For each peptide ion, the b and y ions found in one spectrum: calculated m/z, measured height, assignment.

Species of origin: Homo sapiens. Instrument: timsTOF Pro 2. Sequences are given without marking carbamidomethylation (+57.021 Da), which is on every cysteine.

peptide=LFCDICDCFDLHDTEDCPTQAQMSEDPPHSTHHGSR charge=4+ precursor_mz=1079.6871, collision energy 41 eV
421.190, int 91 <b3>
556.771, int 24 <y10 2+>
649.301, int 88 <b5>
924.359, int 90 <b7>
1112.534, int 67 <y10>
1360.557, int 100 <y24 2+>
1602.603, int 50 <b26 2+>

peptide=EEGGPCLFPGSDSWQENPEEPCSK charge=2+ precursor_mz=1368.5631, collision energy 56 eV
491.228, int 72 <y4>
743.303, int 45 <b7>
846.366, int 99 <y7>
890.371, int 98 <b8>
960.409, int 57 <y8>
1131.478, int 100 <b11>
1333.536, int 86 <b13>

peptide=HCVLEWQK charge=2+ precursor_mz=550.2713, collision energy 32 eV
298.097, int 56 <b2>
397.165, int 13 <b3>
510.249, int 48 <b4>
590.293, int 44 <y4>
639.292, int 100 <b5>
703.377, int 57 <y5>
802.446, int 65 <y6>
825.371, int 31 <b6>
962.476, int 48 <y7>

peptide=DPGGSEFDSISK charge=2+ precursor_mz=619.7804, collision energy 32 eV
347.229, int 59 <y3>
414.162, int 80 <b5>
549.288, int 44 <y5>
690.273, int 52 <b7>
696.356, int 98 <y6>
825.399, int 46 <y7>
892.332, int 52 <b9>
912.431, int 31 <y8>
969.452, int 100 <y9>
1026.474, int 38 <y10>

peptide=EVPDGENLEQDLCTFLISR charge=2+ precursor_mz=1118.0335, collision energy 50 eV
488.319, int 88 <y4>
627.262, int 46 <b6>
635.388, int 100 <y5>
736.435, int 47 <y6>
896.466, int 59 <y7>
983.432, int 55 <b9>
1009.550, int 42 <y8>
1124.577, int 41 <y9>
1226.517, int 31 <b11>
1252.635, int 88 <y10>
1494.762, int 29 <y12>